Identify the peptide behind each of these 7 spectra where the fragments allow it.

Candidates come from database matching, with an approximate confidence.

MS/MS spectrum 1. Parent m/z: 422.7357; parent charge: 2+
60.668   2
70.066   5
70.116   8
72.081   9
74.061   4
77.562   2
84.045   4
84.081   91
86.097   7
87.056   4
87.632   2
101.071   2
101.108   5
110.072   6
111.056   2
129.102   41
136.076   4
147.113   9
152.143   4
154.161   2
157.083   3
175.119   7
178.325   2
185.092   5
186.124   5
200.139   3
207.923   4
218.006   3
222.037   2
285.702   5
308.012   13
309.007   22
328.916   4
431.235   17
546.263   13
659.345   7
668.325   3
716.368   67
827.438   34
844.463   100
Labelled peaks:
| m/z | ion |
|---|---|
| 175.119 | y1 |
| 431.235 | y4 |
| 546.263 | y5 |
| 659.345 | y6 |
| 716.368 | y7 |
| 186.124 | b2 |
| 101.108 | a1 |
| 844.463 | parent |
| 84.045 | Imm-Q-NH3 |
| 84.081 | Imm-K-NH3 |
| 86.097 | Imm-L/I |
| 101.071 | Imm-Q |
Shortlist:
1) KGLDAQGR	high
Residues whose order the peaks leave open: A5-G7

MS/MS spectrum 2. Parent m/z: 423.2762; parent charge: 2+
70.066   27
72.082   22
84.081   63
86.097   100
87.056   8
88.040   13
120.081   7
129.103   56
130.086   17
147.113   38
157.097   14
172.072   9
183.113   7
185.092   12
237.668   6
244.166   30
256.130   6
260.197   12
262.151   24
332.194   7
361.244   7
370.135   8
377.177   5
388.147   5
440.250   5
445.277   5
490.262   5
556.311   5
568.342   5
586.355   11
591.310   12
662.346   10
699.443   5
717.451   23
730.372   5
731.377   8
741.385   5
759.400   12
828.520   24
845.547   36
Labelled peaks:
| m/z | ion |
|---|---|
| 147.113 | y1 |
| 260.197 | y2 |
| 717.451 | y7 |
| 586.355 | b6 |
| 699.443 | b7 |
| 129.103 | y1-H2O |
| 130.086 | y1-NH3 |
| 256.130 | b3-NH3 |
| 568.342 | b6-H2O |
| 845.547 | parent |
| 72.082 | Imm-V |
| 84.081 | Imm-K-NH3 |
| 86.097 | Imm-L/I |
Shortlist:
1) KGSITVIK	fairly high
Residues whose order the peaks leave open: G2-V6

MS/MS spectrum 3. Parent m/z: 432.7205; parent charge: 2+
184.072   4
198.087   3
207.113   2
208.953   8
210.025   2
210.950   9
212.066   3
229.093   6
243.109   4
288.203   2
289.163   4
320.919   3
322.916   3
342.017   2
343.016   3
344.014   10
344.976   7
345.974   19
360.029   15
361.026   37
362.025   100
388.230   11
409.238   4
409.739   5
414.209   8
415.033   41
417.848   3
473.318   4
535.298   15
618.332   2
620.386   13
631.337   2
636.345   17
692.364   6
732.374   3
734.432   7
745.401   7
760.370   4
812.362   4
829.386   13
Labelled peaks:
| m/z | ion |
|---|---|
| 289.163 | y2 |
| 388.230 | y3 |
| 535.298 | y4 |
| 636.345 | y5 |
| 229.093 | b2 |
| 618.332 | y5-H2O |
| 732.374 | y6-H2O |
| 212.066 | b2-NH3 |
Shortlist:
1) NNTFVNR	fairly high
Residues whose order the peaks leave open: N6-R7

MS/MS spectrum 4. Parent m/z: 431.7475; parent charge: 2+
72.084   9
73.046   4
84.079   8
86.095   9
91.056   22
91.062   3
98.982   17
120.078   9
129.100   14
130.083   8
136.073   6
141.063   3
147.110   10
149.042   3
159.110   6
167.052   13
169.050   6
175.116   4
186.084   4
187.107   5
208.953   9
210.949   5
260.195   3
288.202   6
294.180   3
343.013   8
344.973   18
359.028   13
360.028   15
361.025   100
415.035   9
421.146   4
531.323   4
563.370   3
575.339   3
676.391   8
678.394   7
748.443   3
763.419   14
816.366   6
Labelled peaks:
| m/z | ion |
|---|---|
| 147.110 | y1 |
| 260.195 | y2 |
| 575.339 | y5 |
| 676.391 | y6 |
| 763.419 | y7 |
| 187.107 | b2 |
| 159.110 | a2 |
| 84.079 | Imm-K-NH3 |
| 86.095 | Imm-L/I |
Shortlist:
1) VSTSEVLK	fairly high
Residues whose order the peaks leave open: S4-V6

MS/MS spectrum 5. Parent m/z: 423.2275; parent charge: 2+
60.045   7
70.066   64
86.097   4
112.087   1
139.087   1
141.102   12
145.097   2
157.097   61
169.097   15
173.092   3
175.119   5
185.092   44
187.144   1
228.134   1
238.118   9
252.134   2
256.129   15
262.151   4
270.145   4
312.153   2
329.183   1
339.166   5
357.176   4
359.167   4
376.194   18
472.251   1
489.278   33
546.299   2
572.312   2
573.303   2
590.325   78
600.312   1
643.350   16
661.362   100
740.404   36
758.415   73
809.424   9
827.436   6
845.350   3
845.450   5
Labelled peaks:
| m/z | ion |
|---|---|
| 175.119 | y1 |
| 262.151 | y2 |
| 489.278 | y4 |
| 228.134 | b2 |
| 357.176 | b3 |
| 472.251 | y4-NH3 |
| 600.312 | y5-H2O |
| 339.166 | b3-H2O |
| 329.183 | a3 |
| 845.450 | parent |
| 60.045 | Imm-S |
| 86.097 | Imm-L/I |
| 112.087 | Imm-R-NH3 |
Shortlist:
1) INENLSR	low
2) INELNSR	very low

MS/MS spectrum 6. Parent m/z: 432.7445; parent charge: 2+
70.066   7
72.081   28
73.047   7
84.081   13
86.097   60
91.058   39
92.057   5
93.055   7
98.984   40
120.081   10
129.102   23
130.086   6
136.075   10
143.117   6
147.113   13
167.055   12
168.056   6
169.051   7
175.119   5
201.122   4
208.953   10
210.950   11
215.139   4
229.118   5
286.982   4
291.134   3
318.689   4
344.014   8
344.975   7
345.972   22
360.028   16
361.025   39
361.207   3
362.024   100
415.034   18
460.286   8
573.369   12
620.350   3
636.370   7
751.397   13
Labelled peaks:
| m/z | ion |
|---|---|
| 147.113 | y1 |
| 361.207 | y3 |
| 636.370 | y5 |
| 318.689 | y5 2+ |
| 751.397 | y6 |
| 229.118 | b2 |
| 129.102 | y1-H2O |
| 130.086 | y1-NH3 |
| 201.122 | a2 |
| 72.081 | Imm-V |
| 84.081 | Imm-K-NH3 |
| 86.097 | Imm-L/I |
| 120.081 | Imm-F |
Shortlist:
1) IDFKVDK	fairly high
Residues whose order the peaks leave open: F3-K4, V5-D6

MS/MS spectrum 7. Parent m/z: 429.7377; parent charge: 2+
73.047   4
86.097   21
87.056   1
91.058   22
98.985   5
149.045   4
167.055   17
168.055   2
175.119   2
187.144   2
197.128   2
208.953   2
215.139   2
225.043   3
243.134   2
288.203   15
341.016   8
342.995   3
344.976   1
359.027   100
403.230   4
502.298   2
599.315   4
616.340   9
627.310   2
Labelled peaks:
| m/z | ion |
|---|---|
| 175.119 | y1 |
| 288.203 | y2 |
| 403.230 | y3 |
| 502.298 | y4 |
| 616.340 | y5 |
| 243.134 | b2 |
| 599.315 | y5-NH3 |
| 215.139 | a2 |
| 86.097 | Imm-L/I |
| 87.056 | Imm-N |
Shortlist:
1) EINVDIR	low
2) ELNVDIR	low

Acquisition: The sample originates from Flavobacterium johnsoniae. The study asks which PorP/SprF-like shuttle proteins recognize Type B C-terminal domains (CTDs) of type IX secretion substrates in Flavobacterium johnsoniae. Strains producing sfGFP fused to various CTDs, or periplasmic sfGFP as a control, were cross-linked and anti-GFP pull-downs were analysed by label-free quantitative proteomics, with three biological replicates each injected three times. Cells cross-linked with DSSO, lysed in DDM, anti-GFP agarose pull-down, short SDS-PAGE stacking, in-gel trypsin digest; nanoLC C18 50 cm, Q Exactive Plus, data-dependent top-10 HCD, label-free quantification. Sample conditions: strain: CJ1827 (streptomycin-resistant derivative of ATCC 17061); material: cell lysate; medium: Casitone Yeast Extract (CYE); extract: anti-GFP co-immunoprecipitation after DSSO cross-linking. Digest: trypsin. The spectra were recorded on Q Exactive Plus. Fragment m/z values are singly charged equivalents where a charge could be assigned, and as recorded otherwise.